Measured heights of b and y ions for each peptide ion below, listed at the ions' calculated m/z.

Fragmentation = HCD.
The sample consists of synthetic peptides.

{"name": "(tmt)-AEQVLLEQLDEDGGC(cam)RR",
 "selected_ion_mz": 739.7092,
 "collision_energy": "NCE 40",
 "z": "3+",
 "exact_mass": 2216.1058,
 "mz": [175.119, 246.129, 274.640, 301.207, 303.150, 331.220, 360.664, 425.185, 430.250, 482.699, 539.241, 558.308, 603.270, 605.294, 657.377, 667.791, 720.321, 724.333, 770.461, 780.875, 830.410, 849.363, 883.545, 894.439, 958.960, 1012.588, 1140.646, 1253.730, 1368.757, 1612.827],
 "intensity": [430, 10, 20, 130, 879, 50, 90, 290, 230, 30, 40, 809, 50, 130, 999, 10, 20, 30, 699, 30, 30, 40, 230, 30, 30, 180, 50, 20, 30, 20],
 "annotation": ["y1", "y3++", "y4++", "b1", "y5++", "y2", "y6++", "y7++", "b2", "y8++", "y9++", "b3", "y10++", "y5", "b4", "y11++", "y6", "y12++", "b5", "y13++", "y14++", "y7", "b6", "y15++", "y16++", "b7", "b8", "b9", "b10", "b12"]}

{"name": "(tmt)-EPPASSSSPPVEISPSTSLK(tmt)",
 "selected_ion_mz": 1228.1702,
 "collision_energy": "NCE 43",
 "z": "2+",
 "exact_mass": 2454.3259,
 "mz": [359.213, 376.276, 456.266, 489.360, 553.318, 576.392, 624.355, 677.440, 711.387, 742.432, 764.472, 798.419, 861.524, 885.452, 948.556, 972.484, 1061.640, 1190.683, 1386.804, 1394.700, 1483.857],
 "intensity": [999, 709, 340, 270, 30, 250, 170, 190, 90, 60, 80, 90, 759, 120, 390, 180, 110, 80, 80, 40, 110],
 "annotation": ["b1", "y1", "b2", "y2", "b3", "y3", "b4", "y4", "b5", "y12++", "y5", "b6", "y6", "b7", "y7", "b8", "y8", "y9", "y11", "b12", "y12"]}

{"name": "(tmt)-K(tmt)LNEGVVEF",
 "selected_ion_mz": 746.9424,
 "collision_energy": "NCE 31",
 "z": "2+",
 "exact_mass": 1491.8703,
 "mz": [295.129, 394.197, 472.302, 500.813, 550.347, 587.428, 599.882, 664.403, 700.512, 814.555, 943.598, 1000.619, 1099.688, 1198.756, 1327.799],
 "intensity": [20, 20, 120, 280, 899, 40, 899, 999, 20, 30, 40, 70, 160, 90, 10],
 "annotation": ["y2", "y3", "b4++", "b5++", "b6++", "b1", "b7++", "b8++", "b2", "b3", "b4", "b5", "b6", "b7", "b8"]}

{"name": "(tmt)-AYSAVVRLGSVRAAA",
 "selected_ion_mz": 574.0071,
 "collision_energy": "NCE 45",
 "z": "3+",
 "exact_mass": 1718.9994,
 "mz": [161.092, 232.129, 301.207, 388.230, 450.772, 464.271, 487.299, 488.793, 500.307, 545.335, 549.841, 551.303, 573.845, 574.331, 585.359, 617.361, 622.340, 628.875, 631.352, 666.896, 710.407, 721.408, 744.436, 820.477, 1169.711],
 "intensity": [170, 20, 280, 60, 30, 240, 60, 120, 30, 20, 30, 569, 90, 440, 50, 290, 999, 40, 390, 150, 110, 470, 380, 100, 20],
 "annotation": ["y2", "y3", "b1", "y4", "y9++", "b2", "y5", "b7++", "y10++", "b8++", "y11++", "b3", "b9++", "y6", "y12++", "b10++", "b4", "y13++", "y7", "b11++", "y14++", "b5", "y8", "b6", "y12"]}

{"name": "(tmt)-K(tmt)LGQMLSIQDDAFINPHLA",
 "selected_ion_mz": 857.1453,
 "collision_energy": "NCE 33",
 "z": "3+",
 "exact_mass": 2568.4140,
 "mz": [340.198, 437.251, 443.300, 508.820, 551.294, 565.362, 608.878, 665.420, 729.449, 786.963, 844.476, 879.995, 885.592, 953.529, 1010.071, 1067.093, 1216.749],
 "intensity": [183, 408, 204, 226, 54, 322, 419, 226, 204, 215, 687, 999, 64, 623, 140, 247, 54],
 "annotation": ["y3", "y4", "b4++", "b5++", "y5", "b6++", "b7++", "b8++", "b9++", "b10++", "b11++", "b12++", "b4", "b13++", "b14++", "b15++", "b7"]}

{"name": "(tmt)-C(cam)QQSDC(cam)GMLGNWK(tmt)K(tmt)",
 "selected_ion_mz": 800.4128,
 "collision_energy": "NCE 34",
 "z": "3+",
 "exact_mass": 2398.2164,
 "mz": [367.270, 376.276, 390.201, 460.310, 517.332, 518.259, 545.842, 602.384, 646.318, 667.905, 696.415, 733.350, 733.534, 776.431, 833.944, 848.377, 877.460, 919.613, 941.489, 1005.519, 1008.408, 1012.481, 1065.429, 1090.677, 1196.470, 1309.554, 1480.618],
 "intensity": [110, 999, 509, 250, 200, 330, 460, 350, 330, 120, 120, 120, 240, 749, 70, 679, 260, 160, 150, 90, 80, 130, 300, 330, 250, 100, 80],
 "annotation": ["y2++", "y1", "b1", "y3++", "y4++", "b2", "y5++", "y6++", "b3", "y7++", "y8++", "b4", "y2", "y9++", "y10++", "b5", "y11++", "y3", "y12++", "y13++", "b6", "b13++", "b7", "y5", "b8", "b9", "b11"]}

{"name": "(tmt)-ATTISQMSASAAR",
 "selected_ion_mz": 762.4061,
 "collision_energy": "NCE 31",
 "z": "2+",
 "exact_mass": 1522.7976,
 "mz": [175.119, 301.207, 402.255, 503.303, 562.294, 616.387, 693.335, 703.419, 821.393, 831.477, 908.425, 962.518, 1021.510, 1120.587, 1122.557, 1223.605, 1349.693],
 "intensity": [999, 869, 420, 669, 180, 659, 320, 330, 260, 420, 789, 190, 390, 150, 480, 480, 220],
 "annotation": ["y1", "b1", "b2", "b3", "y6", "b4", "y7", "b5", "y8", "b6", "y9", "b7", "y10", "b9", "y11", "y12", "b12"]}

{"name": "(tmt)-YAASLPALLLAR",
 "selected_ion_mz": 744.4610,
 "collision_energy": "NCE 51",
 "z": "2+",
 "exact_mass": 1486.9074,
 "mz": [175.119, 246.156, 359.240, 393.234, 464.271, 472.324, 535.308, 585.408, 622.340, 656.445, 735.424, 753.498, 832.477, 866.582, 903.514, 953.614, 1024.651, 1095.688],
 "intensity": [729, 140, 70, 619, 599, 60, 629, 30, 999, 20, 589, 90, 50, 20, 130, 10, 20, 20],
 "annotation": ["y1", "y2", "y3", "b1", "b2", "y4", "b3", "y5", "b4", "y6", "b5", "y7", "b6", "y8", "b7", "y9", "y10", "y11"]}

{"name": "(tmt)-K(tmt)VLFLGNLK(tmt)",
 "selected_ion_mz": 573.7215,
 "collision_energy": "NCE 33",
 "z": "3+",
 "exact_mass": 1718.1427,
 "mz": [294.218, 343.752, 376.276, 400.294, 473.828, 489.360, 530.370, 558.881, 587.428, 603.403, 615.902, 660.424, 672.444, 686.497, 773.508, 799.581, 920.577, 946.649, 1033.661, 1059.733, 1116.755, 1132.729, 1230.797],
 "intensity": [120, 260, 340, 769, 999, 170, 859, 370, 30, 180, 350, 749, 160, 40, 370, 50, 210, 40, 60, 20, 10, 30, 20],
 "annotation": ["b1++", "b2++", "y1", "b3++", "b4++", "y2", "b5++", "b6++", "b1", "y3", "b7++", "y4", "b8++", "b2", "y5", "b3", "y6", "b4", "y7", "b5", "b6", "y8", "b7"]}

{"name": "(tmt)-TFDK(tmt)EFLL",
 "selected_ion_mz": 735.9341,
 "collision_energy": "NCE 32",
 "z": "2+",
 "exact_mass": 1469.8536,
 "mz": [245.186, 331.218, 475.789, 478.286, 540.310, 593.313, 613.845, 670.387, 878.555, 993.582, 1079.614, 1140.650, 1226.682],
 "intensity": [20, 170, 80, 70, 549, 569, 899, 999, 300, 50, 10, 90, 10],
 "annotation": ["y2", "b1", "b4++", "b2", "b5++", "b3", "b6++", "b7++", "y5", "y6", "b5", "y7", "b6"]}

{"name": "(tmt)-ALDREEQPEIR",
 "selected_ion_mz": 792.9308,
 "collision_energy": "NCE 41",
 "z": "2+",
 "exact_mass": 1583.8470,
 "mz": [175.119, 288.203, 301.207, 407.735, 414.291, 472.256, 514.298, 528.775, 529.318, 536.285, 584.812, 642.357, 649.333, 685.419, 705.875, 771.400, 814.462, 900.442, 943.505, 1056.543, 1071.563, 1168.616, 1297.659],
 "intensity": [779, 999, 260, 20, 160, 100, 160, 190, 410, 70, 40, 190, 190, 60, 60, 140, 60, 130, 190, 40, 80, 30, 200],
 "annotation": ["y1", "y2", "b1", "b5++", "b2", "b6++", "y4", "y8++", "b3", "b7++", "b8++", "y5", "b9++", "b4", "b10++", "y6", "b5", "y7", "b6", "y8", "b7", "b8", "b9"]}

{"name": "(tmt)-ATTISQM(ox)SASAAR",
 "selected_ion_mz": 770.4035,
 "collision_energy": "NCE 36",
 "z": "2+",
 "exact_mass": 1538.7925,
 "mz": [175.119, 246.156, 301.207, 317.193, 402.255, 404.225, 503.303, 562.294, 616.387, 703.419, 709.330, 831.477, 924.420, 978.513, 1037.504, 1138.552, 1239.600, 1365.688],
 "intensity": [944, 91, 999, 182, 599, 145, 726, 345, 745, 490, 18, 345, 109, 54, 36, 36, 73, 18],
 "annotation": ["y1", "y2", "b1", "y3", "b2", "y4", "b3", "y6", "b4", "b5", "y7", "b6", "y9", "b7", "y10", "y11", "y12", "b12"]}